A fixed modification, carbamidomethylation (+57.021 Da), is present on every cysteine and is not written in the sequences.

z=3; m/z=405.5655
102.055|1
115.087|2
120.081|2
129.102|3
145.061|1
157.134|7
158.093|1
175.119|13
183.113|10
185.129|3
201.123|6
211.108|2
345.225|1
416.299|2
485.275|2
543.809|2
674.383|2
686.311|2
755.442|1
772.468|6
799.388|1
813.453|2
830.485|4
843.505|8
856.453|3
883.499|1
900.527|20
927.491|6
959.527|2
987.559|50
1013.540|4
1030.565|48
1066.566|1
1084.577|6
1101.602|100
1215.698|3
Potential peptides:
1. IAAEREELKR: about even
2. IAAEREEIKR: about even
Leucine and isoleucine cannot be told apart here.
Explained peaks for the first candidate:
y1	175.12
y3	416.30
y5	674.38
y6	830.49
y7	959.53
y8	1030.57
y9	1101.60
b2	185.13
b7	799.39
y1-NH3	158.09
y6-NH3	813.45
y8-NH3	1013.54
y9-NH3	1084.58
a2	157.13
immonium E	102.06

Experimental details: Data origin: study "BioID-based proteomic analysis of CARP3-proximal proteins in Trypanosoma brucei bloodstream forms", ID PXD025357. This one is from Trypanosoma brucei. The sample: material: cells; time: bloodstream form. The peptides come from proteins digested with trypsin. Instrument | Q Exactive. Fragments with a clear isotope pattern were recalculated as singly charged ions.